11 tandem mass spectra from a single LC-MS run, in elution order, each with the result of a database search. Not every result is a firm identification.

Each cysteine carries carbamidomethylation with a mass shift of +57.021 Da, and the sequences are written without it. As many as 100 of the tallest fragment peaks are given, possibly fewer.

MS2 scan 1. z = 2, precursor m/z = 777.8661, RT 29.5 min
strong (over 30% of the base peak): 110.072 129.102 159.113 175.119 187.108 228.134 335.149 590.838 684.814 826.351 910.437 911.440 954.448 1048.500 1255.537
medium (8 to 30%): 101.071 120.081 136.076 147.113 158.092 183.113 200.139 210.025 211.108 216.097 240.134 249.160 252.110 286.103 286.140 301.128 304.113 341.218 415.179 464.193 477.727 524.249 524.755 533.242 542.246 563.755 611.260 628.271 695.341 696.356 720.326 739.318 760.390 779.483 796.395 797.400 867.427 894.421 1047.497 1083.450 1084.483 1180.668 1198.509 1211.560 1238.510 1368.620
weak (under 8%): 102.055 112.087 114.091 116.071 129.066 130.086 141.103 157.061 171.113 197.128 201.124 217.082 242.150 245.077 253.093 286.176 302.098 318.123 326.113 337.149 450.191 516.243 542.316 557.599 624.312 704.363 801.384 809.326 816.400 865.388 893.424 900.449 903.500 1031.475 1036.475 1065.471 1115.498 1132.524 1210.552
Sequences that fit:
#1 SVLGDEKSQFECR 0.99
Chemical formula: C64H103N19O24S; Precursor mass error: +2.1 ppm
Labelled peaks:
imm(Q)	101.071
imm(E)	102.055
imm(R-NH3)	112.087
imm(F)	120.081
y1-NH3	158.092
a2	159.113
internal LG	171.113
y1	175.119
b2	187.108
internal SQ	216.097
internal DE-CO	217.082
internal DE	245.077
internal LGD	286.140
internal GDE	302.098
y2-NH3	318.123
y2	335.149
internal LGDE	415.179
y3	464.193
y7²⁺	477.727
y8-H2O²⁺	533.242
y8²⁺	542.246
y4	611.260
y10²⁺	628.271
y11²⁺	684.814
y5	739.318
y6-NH3	809.326
y6	826.351
y7	954.448
y8-H2O	1065.471
y9	1198.509
y10-NH3	1238.510
y10	1255.537
y11	1368.620

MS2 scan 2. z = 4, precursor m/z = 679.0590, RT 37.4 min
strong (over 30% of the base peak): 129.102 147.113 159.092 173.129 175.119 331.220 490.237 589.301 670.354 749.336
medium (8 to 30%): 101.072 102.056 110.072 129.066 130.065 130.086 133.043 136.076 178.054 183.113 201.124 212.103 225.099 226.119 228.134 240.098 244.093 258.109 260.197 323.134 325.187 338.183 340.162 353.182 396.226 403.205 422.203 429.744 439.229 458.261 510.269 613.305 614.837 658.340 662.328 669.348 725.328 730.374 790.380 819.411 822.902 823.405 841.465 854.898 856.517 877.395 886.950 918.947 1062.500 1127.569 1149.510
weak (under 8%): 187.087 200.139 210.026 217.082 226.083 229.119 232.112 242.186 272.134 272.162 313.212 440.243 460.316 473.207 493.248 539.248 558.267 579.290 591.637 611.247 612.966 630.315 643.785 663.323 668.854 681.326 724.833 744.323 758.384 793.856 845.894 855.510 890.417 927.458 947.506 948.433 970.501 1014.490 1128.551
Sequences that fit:
#1 NPQVASTWNEVNSHSNAQCVSNNR 0.99
Chemical formula: C109H169N39O41S; Precursor mass error: +0.4 ppm
Labelled peaks:
imm(Q)	101.072
imm(E)	102.056
imm(H)	110.072
imm(C(cam))	133.043
imm(W)	159.092
y1	175.119
b2	212.103
y2-NH3	272.134
b3-NH3	323.134
internal PQV	325.187
b3	340.162
internal PQVA	396.226
y3	403.205
b4-NH3	422.203
b4	439.229
y4-NH3	473.207
y4	490.237
b5	510.269
b6-H2O	579.290
y5	589.301
y11²⁺	643.785
b7-NH3	681.326
y13²⁺	744.323
y6	749.336
y14²⁺	793.856
y7	877.395
y8	948.433
y10	1149.510

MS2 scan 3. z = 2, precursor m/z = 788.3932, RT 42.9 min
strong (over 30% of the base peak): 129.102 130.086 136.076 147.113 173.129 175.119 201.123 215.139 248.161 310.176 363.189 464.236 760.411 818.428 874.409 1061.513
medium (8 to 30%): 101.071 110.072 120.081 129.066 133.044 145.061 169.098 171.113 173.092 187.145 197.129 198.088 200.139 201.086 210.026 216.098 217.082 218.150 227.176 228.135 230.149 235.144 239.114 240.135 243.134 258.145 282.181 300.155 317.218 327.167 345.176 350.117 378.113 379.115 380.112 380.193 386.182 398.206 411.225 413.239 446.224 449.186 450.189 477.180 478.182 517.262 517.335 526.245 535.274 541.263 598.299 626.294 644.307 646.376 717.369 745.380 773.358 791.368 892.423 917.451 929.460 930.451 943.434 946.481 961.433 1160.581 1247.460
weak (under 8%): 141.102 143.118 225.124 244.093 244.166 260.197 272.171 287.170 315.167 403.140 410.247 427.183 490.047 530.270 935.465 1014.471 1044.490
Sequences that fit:
#1 SIGSAVDQGN[Deamidated]ESIVAK 0.99
Chemical formula: C65H110N18O27; Precursor mass error: -4.4 ppm
Labelled peaks:
imm(Q)	101.071
y1-H2O	129.102
y1-NH3	130.086
y1	147.113
a2	173.129
internal GSA-H2O	198.088
y2-H2O	200.139
b2	201.123
internal GSA	216.098
y2	218.150
a3	230.149
b3-H2O	240.135
b3	258.145
internal GSAV	315.167
y3	317.218
b4-H2O	327.167
b4	345.176
b5-H2O	398.206
y5	517.335
y6	646.376
y8	818.428
y9-NH3	929.460
y9	946.481
y10-NH3	1044.490
y10	1061.513
y11	1160.581

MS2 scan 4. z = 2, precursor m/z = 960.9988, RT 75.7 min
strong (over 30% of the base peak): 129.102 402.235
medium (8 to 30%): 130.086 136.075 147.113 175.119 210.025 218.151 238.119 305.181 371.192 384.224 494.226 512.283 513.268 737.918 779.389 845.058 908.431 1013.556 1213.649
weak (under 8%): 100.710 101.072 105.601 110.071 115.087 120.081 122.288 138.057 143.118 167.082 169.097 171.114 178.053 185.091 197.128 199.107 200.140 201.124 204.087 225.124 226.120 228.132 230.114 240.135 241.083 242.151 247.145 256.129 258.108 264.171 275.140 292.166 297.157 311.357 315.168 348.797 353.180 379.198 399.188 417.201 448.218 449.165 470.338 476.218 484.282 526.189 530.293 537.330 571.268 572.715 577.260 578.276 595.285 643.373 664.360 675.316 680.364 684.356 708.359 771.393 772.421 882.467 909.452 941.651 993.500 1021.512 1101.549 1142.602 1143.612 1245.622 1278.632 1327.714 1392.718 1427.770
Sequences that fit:
#1 KYSDTIAELQELQPSAK 0.99
Chemical formula: C84H137N21O30; Precursor mass error: -0.5 ppm
Labelled peaks:
imm(Q)	101.072
y1-H2O	129.102
y1-NH3	130.086
imm(Y)	136.075
y1	147.113
internal PS-H2O	167.082
internal PS	185.091
y2-H2O	200.140
y2-NH3	201.124
y2	218.151
internal QP	226.120
internal QE-CO	230.114
internal PSA-H2O	238.119
internal LQ	242.151
internal PSA	256.129
internal QE	258.108
a2	264.171
b2-NH3	275.140
b2	292.166
y3	305.181
internal ELQ-H2O	353.180
internal ELQ	371.192
b3	379.198
y4-H2O	384.224
y4	402.235
internal SDTI	417.201
b4-H2O	476.218
b4	494.226
y5-H2O	512.283
y5-NH3	513.268
y5	530.293
b5-H2O	577.260
y6	643.373
a6	680.364
b6	708.359
y7	772.421
b7	779.389
y8-H2O	882.467
b8	908.431
y9	1013.556
b9	1021.512
y10	1142.602
y11	1213.649
b11	1278.632
y13	1427.770

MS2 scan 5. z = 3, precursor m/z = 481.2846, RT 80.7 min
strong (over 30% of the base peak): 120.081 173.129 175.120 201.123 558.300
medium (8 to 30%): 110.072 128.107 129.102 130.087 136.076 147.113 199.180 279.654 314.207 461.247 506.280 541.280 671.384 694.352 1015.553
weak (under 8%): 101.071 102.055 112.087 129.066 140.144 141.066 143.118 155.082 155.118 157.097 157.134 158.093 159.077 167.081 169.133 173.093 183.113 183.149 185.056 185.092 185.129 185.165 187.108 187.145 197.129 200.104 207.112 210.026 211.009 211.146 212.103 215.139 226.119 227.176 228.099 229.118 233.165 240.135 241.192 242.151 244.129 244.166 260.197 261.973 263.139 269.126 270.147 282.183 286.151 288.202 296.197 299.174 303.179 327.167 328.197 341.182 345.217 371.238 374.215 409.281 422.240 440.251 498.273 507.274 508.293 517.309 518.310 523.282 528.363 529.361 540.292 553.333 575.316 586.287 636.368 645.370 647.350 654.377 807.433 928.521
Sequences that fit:
#1 SILLSGTVLPSAQR 0.65
#2 SIILSGTVLPSAQR 0.30
Labelled peaks under the best match:
imm(Q)	101.071
imm(R-NH3)	112.087
internal GT-H2O	141.066
internal PS-CO	157.097
y1-NH3	158.093
internal GT	159.077
internal PS-H2O	167.081
a2	173.129
y1	175.120
b2-H2O	183.113
internal LP-CO	183.149
internal PS	185.092
internal IL-CO	199.180
internal AQ	200.104
b2	201.123
internal LP	211.146
internal IL	227.176
y5²⁺	279.654
y2-NH3	286.151
b3-H2O	296.197
y2	303.179
b3	314.207
y3	374.215
b4-H2O	409.281
y4	461.247
y5-H2O	540.292
b6-H2O	553.333
y5	558.300
b7-H2O	654.377
y6	671.384
y9	928.521
y10	1015.553

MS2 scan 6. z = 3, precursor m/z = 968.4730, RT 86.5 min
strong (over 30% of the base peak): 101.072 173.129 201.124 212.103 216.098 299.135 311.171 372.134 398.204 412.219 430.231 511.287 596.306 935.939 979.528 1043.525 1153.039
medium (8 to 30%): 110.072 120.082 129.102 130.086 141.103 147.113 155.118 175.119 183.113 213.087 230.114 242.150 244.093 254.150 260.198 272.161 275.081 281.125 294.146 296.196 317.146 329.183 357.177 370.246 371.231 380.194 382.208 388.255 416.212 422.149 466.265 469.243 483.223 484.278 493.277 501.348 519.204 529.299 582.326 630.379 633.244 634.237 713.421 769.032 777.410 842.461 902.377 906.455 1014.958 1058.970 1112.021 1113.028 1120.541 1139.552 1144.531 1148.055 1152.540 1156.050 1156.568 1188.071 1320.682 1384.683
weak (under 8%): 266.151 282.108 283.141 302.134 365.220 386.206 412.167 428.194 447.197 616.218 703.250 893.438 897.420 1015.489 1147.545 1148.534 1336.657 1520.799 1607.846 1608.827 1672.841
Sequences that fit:
#1 LSQTVAPNCFNSSINNIHEM[Oxidation]EIQLK 0.99
Chemical formula: C123H199N35O42S2; Precursor mass error: +0.6 ppm
Labelled peaks:
imm(Q)	101.072
imm(H)	110.072
imm(F)	120.082
y1-H2O	129.102
y1-NH3	130.086
y1	147.113
a2	173.129
b2-H2O	183.113
b2	201.124
internal TVA-H2O	254.150
y2	260.198
internal TVA	272.161
internal APN	283.141
internal SQT-H2O	299.135
b3-H2O	311.171
internal SQT	317.146
b3	329.183
y3-H2O	370.246
y3-NH3	371.231
internal PNC	372.134
internal IHE	380.194
internal VAPN	382.208
y3	388.255
b4-H2O	412.219
internal SQTV	416.212
internal NCF	422.149
b4	430.231
internal EIQL	484.278
y4	501.348
b5-H2O	511.287
internal PNCF	519.204
b5	529.299
b6-H2O	582.326
y5	630.379
internal PNCFN	633.244
y6-CH4SO	713.421
y6	777.410
y7-CH4SO	842.461
y15²⁺	893.438
y7	906.455
y8-CH4SO	979.528
y8	1043.525
y19-CH4SO²⁺	1120.541
y19²⁺	1152.540
y19²⁺ iso1	1153.039
y20²⁺	1188.071
y11	1384.683
y13-CH4SO	1520.799
y14-CH4SO	1607.846

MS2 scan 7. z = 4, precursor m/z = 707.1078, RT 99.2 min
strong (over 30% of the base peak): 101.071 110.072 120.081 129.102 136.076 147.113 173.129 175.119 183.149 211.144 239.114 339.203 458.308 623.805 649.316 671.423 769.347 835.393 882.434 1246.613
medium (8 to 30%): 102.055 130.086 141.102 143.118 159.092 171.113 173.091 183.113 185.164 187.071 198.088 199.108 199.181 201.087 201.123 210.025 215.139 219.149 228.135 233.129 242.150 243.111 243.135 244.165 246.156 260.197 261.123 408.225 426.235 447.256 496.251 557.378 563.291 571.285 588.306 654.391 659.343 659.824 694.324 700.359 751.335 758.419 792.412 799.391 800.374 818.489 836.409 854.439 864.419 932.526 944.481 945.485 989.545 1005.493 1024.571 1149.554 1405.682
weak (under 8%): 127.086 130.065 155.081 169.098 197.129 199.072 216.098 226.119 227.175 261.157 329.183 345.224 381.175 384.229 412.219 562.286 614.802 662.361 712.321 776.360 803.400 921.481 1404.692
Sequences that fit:
#1 THSGLTDGIPLQSISAPGSGIWSDGKDK isolated at M+1 0.90
Chemical formula: C122H194N34O43
Labelled peaks:
imm(Q)	101.071
imm(H)	110.072
y1-H2O	129.102
y1-NH3	130.086
y1	147.113
imm(W)	159.092
internal APG	226.119
b2	239.114
internal LQS	329.183
internal PLQ	339.203
internal PGSGI	412.219
internal PLQS	426.235
y4	447.256
b5	496.251
y5	562.286
y5 iso1	563.291
y12-H2O²⁺	614.802
y12²⁺	623.805
y6	649.316
b7-H2O	694.324
b7	712.321
b8-H2O	751.335
b8	769.347
y7	835.393
a9	854.439
b9-H2O	864.419
b9	882.434
y9	1005.493
y11	1149.554
y12	1246.613
y14	1404.692

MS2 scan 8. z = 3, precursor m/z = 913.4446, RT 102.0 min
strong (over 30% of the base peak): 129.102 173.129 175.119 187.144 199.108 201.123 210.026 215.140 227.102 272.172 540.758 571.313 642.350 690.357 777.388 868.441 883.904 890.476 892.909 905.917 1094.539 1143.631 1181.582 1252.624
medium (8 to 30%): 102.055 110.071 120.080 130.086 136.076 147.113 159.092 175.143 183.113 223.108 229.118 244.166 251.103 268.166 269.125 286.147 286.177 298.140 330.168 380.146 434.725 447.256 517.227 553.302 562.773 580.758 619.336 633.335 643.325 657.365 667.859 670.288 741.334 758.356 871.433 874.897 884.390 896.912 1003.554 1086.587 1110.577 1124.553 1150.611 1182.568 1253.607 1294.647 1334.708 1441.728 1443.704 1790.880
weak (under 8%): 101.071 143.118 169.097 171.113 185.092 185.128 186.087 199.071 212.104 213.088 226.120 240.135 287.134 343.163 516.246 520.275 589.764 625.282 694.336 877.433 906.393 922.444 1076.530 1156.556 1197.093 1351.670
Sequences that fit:
#1 SLEWNGAISESNVVASPEPEAPETPK 0.99
Chemical formula: C119H184N30O44; Precursor mass error: +1.4 ppm
Labelled peaks:
imm(E)	102.055
y1-H2O	129.102
y1-NH3	130.086
y1	147.113
imm(W)	159.092
a2	173.129
b2-H2O	183.113
b2	201.123
y4-NH3²⁺	229.118
y2	244.166
internal PEA	298.140
b3	330.168
y8²⁺	434.725
b4	516.246
y5-H2O	553.302
y5	571.313
internal PEAPET	625.282
y6	642.350
b6-NH3	670.288
b7-NH3	741.334
b7	758.356
y8	868.441
b8	871.433
y10-H2O	1076.530
y10	1094.539
y11	1181.582
y12	1252.624
y13	1351.670

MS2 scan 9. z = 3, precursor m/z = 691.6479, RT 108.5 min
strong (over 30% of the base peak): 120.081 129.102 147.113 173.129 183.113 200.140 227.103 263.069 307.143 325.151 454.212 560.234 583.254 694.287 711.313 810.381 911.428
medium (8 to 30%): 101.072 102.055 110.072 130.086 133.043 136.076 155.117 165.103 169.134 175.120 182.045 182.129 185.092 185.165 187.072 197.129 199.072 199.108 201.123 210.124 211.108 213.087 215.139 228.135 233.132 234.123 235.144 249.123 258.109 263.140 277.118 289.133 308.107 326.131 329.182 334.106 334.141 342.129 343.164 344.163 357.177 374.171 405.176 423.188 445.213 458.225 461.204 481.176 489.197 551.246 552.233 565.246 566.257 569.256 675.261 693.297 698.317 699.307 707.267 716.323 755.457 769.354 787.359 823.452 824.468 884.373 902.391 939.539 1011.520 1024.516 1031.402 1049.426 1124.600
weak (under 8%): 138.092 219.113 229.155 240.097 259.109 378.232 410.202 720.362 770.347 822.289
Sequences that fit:
#1 QVDPEFADM[Oxidation]ITVQEFCK 0.99
Chemical formula: C90H137N21O31S2; Precursor mass error: -0.6 ppm
Labelled peaks:
a1	101.072
imm(E)	102.055
imm(F)	120.081
y1-H2O	129.102
y1-NH3	130.086
imm(C(cam))	133.043
y1	147.113
internal TV-CO	173.129
internal TV-H2O	183.113
internal DP-CO	185.092
internal AD	187.072
internal IT-H2O	197.129
internal PE-CO	199.108
a2	200.140
internal TV	201.123
b2-H2O	210.124
b2-NH3	211.108
internal DP	213.087
internal IT	215.139
internal FA	219.113
internal PE	227.103
b2	228.135
internal QE-H2O	240.097
internal EF-CO	249.123
internal QE	258.109
internal EF-H2O	259.109
internal DM[Oxidation]	263.069
internal EF	277.118
y2-H2O	289.133
y2	307.143
internal FC	308.107
b3-H2O	325.151
b3-NH3	326.131
internal TVQ	329.182
internal ADM[Oxidation]	334.106
internal FAD	334.141
internal DPE	342.129
b3	343.164
internal VQE	357.177
internal PEF	374.171
internal QEF	405.176
b4-NH3	423.188
y3	454.212
internal TVQE	458.225
internal FADM[Oxidation]	481.176
internal DPEF	489.197
b5-H2O	551.246
b5-NH3	552.233
internal PEFAD	560.234
y4-H2O	565.246
b5	569.256
y4	583.254
y5-H2O	693.297
y5-NH3	694.287
b6-H2O	698.317
internal PEFADM[Oxidation]	707.267
y5	711.313
b6	716.323
b7-H2O	769.354
b7	787.359
y6	810.381
b8-H2O	884.373
b8	902.391
y7	911.428
y8	1024.516
b9	1049.426

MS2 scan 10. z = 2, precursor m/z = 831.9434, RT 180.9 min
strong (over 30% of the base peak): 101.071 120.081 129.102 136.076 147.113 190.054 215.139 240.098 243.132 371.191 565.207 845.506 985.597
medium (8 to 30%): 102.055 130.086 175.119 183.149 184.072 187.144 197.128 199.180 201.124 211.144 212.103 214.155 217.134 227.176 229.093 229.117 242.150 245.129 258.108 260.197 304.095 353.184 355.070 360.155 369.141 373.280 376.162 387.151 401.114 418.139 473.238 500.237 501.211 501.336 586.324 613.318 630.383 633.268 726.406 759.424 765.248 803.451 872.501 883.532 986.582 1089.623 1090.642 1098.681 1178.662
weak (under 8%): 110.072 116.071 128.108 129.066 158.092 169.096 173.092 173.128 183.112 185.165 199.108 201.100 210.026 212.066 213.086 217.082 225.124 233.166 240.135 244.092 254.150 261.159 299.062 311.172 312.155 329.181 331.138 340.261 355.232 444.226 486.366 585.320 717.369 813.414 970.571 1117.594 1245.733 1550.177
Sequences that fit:
#1 [Acetyl]-M[Oxidation]NNFILLEEQLIK 0.99
Chemical formula: C75H123N17O23S; Precursor mass error: +1.4 ppm
Labelled peaks:
imm(Q)	101.071
imm(E)	102.055
imm(F)	120.081
y1-H2O	129.102
y1-NH3	130.086
y1	147.113
b1	190.054
b2-CH4SO	240.098
y2	260.197
b2	304.095
internal ILL	340.261
internal EQL-H2O	353.184
internal QLI	355.232
internal EEQ-H2O	369.141
internal EQL	371.191
y3	373.280
internal NNF	376.162
internal EEQ	387.151
b3-NH3	401.114
b3	418.139
internal LEEQ	500.237
b4-CH4SO	501.211
y4	501.336
b4	565.207
y5	630.383
y6	759.424
y7	872.501
y8	985.597
y9	1098.681
y10	1245.733

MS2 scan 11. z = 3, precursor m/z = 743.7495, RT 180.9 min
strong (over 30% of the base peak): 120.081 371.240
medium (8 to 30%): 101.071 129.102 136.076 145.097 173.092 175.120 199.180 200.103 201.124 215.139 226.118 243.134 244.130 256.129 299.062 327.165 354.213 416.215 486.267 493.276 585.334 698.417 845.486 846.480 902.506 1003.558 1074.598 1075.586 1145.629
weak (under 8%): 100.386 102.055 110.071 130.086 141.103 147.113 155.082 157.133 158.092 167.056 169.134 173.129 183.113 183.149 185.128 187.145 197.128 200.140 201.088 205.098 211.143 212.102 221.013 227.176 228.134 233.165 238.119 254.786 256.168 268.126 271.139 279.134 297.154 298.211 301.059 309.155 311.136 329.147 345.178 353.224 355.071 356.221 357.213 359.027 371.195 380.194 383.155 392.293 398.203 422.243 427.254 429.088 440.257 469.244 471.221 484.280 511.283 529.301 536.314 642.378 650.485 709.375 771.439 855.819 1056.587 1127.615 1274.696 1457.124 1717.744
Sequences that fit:
#1 ATTAALLLEAQAATGFLVDPVR isolated at M+1 0.90
Chemical formula: C100H166N26O31
Labelled peaks:
imm(Q)	101.071
imm(E)	102.055
imm(F)	120.081
a2	145.097
b2-H2O	155.082
internal AL-CO	157.133
y1-NH3	158.092
internal PV-CO	169.134
b2	173.092
y1	175.120
internal AL	185.128
internal PV	197.128
internal LL-CO	199.180
internal AQ	200.103
internal EA	201.088
internal GF	205.098
internal LE-CO	215.139
internal TAA-H2O	226.118
internal LL	227.176
internal LE	243.134
internal TAA	244.130
b3-H2O	256.129
internal AAL	256.168
internal AQA	271.139
internal ALL	298.211
internal EAQ-H2O	311.136
b4-H2O	327.165
internal EAQ	329.147
b4	345.178
y3-NH3	354.213
internal TAAL	357.213
y3	371.240
b5-H2O	398.203
b5	416.215
internal LLEA	427.254
y4-NH3	469.244
y4	486.267
y9-H2O²⁺	493.276
b6-H2O	511.283
b6	529.301
y5	585.334
b7	642.378
y6	698.417
y7	845.486
y8	902.506
y9	1003.558
y10-H2O	1056.587
y10	1074.598
y11-H2O	1127.615
y11	1145.629

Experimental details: Species: Homo sapiens. The study identifies the protein content of purified human centrosomes. Two independently prepared centrosome fractions were analysed by nanoLC-MS/MS and their protein contents compared. Centrosomes purified from human material in two independent preparations; proteins analysed by nanoLC-MS/MS on a Q Exactive. Recorded for this sample: material: purified centrosomes; extract: centrosome fraction; method: nanoLC-MS/MS, Q Exactive. The proteins had been digested by trypsin. Precursors were fragmented using HCD.